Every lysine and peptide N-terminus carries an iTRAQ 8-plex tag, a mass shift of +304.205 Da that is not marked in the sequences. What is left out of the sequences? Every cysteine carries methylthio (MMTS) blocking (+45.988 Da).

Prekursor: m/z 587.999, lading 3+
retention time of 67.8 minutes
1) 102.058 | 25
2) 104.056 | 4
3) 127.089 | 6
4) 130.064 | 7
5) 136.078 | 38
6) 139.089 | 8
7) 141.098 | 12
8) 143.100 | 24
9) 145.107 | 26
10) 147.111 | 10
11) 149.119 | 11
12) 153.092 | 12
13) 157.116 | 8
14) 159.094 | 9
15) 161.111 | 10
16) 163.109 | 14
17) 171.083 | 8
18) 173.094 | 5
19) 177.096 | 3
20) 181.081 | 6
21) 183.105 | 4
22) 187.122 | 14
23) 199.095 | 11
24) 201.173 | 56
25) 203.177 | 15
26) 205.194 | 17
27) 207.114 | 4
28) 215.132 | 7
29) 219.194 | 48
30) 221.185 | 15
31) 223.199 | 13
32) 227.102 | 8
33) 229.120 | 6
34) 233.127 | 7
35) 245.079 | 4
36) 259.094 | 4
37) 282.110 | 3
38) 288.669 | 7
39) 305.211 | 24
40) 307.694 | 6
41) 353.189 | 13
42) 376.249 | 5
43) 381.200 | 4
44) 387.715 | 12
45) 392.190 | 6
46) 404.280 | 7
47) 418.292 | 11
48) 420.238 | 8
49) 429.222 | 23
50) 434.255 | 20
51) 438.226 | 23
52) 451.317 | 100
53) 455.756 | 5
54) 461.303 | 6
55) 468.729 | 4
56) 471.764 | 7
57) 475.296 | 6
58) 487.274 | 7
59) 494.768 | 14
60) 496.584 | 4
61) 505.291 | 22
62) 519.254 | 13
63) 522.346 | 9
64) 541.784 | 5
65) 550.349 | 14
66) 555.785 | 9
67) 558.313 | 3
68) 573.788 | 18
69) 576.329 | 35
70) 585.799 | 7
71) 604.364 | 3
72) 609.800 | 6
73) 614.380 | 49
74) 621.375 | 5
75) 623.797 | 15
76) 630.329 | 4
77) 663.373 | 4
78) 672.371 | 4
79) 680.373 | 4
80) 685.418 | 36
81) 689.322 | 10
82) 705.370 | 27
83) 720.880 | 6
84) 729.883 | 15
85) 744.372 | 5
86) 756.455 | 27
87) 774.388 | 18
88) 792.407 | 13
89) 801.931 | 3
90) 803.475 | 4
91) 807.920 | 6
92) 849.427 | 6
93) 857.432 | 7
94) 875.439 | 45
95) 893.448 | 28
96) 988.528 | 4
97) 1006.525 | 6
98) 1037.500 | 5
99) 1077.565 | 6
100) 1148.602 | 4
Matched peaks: y1 +K 451.317, y2 +Y 614.380, y2 2+ 307.694, y3 +A 685.418, y4 +A 756.455, b1 +E 434.255, b2 +A 505.291, b3 +A 576.329, b4 +E 705.370, b5 +S 792.407, b6 +T 893.448, b7 +L 1006.525, b8 +A 1077.565, b9 +A 1148.602, b3-H2O 558.313, b5-H2O 774.388, b6-H2O 875.439, b7-H2O 988.528, tag ion 305.211
Interpretation: EAAESTLAAYK
Probability: 99%
PTMs: only the fixed ones | Formula: C64[13C]14H128N18[15N]2O25 | Calculated monoisotopic mass: 1760.9770 Da | Share of listed intensity explained: 36% | Backbone bonds with an ion: 10 of 10 | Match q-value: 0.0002 | Protein: 14-3-3 domain-containing protein (LLUT_LOCUS20396, A0AAV1XC68)

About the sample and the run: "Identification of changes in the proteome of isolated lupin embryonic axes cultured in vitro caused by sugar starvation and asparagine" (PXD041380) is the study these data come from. The study covers Lupinus albus and Lupinus mutabilis. Axes ground in liquid nitrogen, Tris buffer extraction, TCA/acetone precipitation, FASP digestion, iTRAQ 8plex labelling, pooled, high-pH reversed-phase fractionation (25 fractions), LC-MS/MS on Q Exactive. Sample details: material: embryonic axes; time: 96 h in vitro culture; medium: Heller medium. The peptides come from proteins digested with trypsin. MS instrument: Q Exactive.